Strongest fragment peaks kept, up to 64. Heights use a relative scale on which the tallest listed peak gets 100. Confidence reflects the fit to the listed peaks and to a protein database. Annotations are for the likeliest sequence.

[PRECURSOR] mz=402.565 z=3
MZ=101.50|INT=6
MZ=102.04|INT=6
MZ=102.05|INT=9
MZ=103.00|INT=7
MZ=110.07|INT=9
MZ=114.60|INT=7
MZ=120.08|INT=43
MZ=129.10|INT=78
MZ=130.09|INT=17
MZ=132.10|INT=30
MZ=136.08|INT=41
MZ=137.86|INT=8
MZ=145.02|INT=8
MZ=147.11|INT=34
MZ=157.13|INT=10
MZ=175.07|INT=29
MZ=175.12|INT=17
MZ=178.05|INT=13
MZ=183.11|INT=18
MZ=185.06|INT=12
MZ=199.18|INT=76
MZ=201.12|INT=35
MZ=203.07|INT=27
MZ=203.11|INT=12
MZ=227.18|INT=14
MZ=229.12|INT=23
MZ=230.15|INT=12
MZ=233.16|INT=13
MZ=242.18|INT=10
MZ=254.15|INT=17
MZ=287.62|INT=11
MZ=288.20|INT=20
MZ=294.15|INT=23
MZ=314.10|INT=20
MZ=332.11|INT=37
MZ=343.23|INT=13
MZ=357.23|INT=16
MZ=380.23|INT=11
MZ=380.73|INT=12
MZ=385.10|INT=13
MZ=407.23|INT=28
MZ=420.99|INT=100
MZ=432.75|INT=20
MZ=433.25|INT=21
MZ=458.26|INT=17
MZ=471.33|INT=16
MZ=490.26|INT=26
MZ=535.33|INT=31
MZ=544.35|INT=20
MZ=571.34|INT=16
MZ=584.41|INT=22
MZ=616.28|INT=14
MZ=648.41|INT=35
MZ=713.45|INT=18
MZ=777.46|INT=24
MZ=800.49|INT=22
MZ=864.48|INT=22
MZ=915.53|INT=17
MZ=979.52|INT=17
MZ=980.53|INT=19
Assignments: {"imm(E)": 102.05, "y1-H2O": 129.10, "y1-NH3": 130.09, "y1": 147.11, "a2": 199.18, "b2": 227.18, "y2-CH4SO": 230.15, "y2": 294.15, "internal DSE-H2O": 314.10, "internal DSE": 332.11, "y3-CH4SO": 343.23, "y6-H2O++": 380.23, "y3": 407.23, "y7++": 432.75, "y7++ isotope": 433.25, "y8-CH4SO++": 458.26, "y4-CH4SO": 471.33, "y8++": 490.26, "y4": 535.33, "y5-CH4SO": 584.41, "y5": 648.41, "y6-CH4SO": 713.45, "y6": 777.46, "y7-CH4SO": 800.49, "y7": 864.48, "y8": 979.52, "y8 isotope": 980.53}
Likeliest peptide: LLDSEIKIM[Oxidation]K
Certainty: 0.99
Not ruled out: n/a
Modifications: oxidation on M9 | Calculated mass: 1204.6737 Da | Intensity explained: 52% | Bonds covered: 8 of 9 | Protein match: 26S proteasome regulatory subunit 6A (PSMC3, P17980) | Protein positions: 47-56 | Organism: Homo sapiens | Observed mass: 1204.673 Da | Order not fixed by the main ion series: none

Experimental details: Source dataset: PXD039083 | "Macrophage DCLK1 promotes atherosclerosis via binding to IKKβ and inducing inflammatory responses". The biological material was derived from Homo sapiens. Sample details: strain: HEK293T; material: cell lysate immunoprecipitate; genotype: Flag-DCLK1 overexpression; extract: co-immunoprecipitation. The proteins were cleaved with trypsin. MS2 spectra: HCD, acquired on Q Exactive Plus.